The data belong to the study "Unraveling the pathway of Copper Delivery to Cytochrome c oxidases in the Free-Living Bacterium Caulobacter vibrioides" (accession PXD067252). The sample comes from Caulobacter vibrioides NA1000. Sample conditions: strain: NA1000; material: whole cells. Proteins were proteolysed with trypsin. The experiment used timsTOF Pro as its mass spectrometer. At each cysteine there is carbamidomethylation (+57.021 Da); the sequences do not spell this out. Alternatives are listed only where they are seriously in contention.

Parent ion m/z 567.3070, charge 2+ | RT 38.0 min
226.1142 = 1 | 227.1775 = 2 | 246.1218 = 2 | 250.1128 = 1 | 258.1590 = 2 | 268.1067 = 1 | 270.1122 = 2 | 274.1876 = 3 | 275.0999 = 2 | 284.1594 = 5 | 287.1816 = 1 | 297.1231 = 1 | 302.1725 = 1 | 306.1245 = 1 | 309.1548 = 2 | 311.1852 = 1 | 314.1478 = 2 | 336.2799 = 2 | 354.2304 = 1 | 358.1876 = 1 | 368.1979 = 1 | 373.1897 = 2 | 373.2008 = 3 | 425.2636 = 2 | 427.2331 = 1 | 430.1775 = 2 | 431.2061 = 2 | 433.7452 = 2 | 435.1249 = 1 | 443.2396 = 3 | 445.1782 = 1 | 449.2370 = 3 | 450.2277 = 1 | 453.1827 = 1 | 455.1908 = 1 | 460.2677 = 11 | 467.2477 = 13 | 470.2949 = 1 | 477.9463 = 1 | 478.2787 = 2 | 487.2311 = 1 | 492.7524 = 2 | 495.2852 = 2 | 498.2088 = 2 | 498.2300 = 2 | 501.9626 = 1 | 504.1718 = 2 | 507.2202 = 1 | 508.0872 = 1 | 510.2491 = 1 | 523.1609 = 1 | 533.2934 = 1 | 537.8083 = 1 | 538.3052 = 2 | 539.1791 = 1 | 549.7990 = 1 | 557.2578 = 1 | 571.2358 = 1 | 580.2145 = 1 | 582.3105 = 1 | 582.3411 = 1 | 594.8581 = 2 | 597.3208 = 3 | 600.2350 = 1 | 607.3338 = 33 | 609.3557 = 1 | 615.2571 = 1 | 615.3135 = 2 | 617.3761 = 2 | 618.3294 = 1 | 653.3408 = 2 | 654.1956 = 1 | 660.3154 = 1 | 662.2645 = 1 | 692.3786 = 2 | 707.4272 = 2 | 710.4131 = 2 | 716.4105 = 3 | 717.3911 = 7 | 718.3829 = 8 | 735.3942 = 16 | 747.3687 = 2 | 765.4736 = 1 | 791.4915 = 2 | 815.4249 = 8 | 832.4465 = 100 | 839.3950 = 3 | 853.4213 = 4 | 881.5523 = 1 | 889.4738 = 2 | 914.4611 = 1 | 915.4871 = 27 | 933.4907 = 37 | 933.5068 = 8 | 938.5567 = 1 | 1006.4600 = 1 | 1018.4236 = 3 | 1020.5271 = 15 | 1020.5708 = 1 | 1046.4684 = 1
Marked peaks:
| m/z | ion |
|---|---|
| 274.1876 | y2+ +VR |
| 460.2677 | y3+ +W |
| 607.3338 | y4+ +F |
| 735.3942 | y5+ +Q |
| 368.1979 | y5++ |
| 832.4465 | y6+ +P |
| 933.4907 | y7+ +T |
| 467.2477 | y7++ |
| 1020.5271 | y8+ +S |
| 302.1725 | b3+ +LST |
| 443.2396 | y3-NH3+ |
| 815.4249 | y6-NH3+ |
| 915.4871 | y7-H2O+ |
| 284.1594 | b3-H2O+ |
| 510.2491 | b5-NH3+ |
| 373.1897 | int(PQF) |
Assignment: LSTPQFWVR (confidence 99%)
Modifications: none; Molecular formula: C54H80N14O13; Explained intensity: 64%; Bond coverage: 7 of 8; Source protein: Acyltransferase (CCNA_03052, A0A0H3CDT5); Protein positions: 100-108; Measured neutral mass: 1132.599 Da; Residues whose order the peaks leave open: V8-R9